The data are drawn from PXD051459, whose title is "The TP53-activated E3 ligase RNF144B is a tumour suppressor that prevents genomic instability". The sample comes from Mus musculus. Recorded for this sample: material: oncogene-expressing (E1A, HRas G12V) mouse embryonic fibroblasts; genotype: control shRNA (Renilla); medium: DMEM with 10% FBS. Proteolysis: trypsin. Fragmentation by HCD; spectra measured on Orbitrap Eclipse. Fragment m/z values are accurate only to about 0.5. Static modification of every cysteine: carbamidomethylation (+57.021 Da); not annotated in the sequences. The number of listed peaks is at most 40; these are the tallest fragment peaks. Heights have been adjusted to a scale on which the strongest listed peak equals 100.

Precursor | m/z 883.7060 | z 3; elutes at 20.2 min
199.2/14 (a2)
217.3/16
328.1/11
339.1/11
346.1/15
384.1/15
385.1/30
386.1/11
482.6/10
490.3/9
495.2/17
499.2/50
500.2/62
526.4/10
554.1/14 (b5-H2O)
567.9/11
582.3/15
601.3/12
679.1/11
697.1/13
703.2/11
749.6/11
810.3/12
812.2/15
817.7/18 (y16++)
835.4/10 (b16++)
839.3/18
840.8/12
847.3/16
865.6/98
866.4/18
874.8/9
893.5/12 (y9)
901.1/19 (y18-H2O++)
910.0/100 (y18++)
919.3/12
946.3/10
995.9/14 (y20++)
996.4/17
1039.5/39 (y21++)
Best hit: EPSEESTAPSATSEEHSSTPSDGSSR
Match confidence: possible, 60%
Observed mass: 2648.096 Da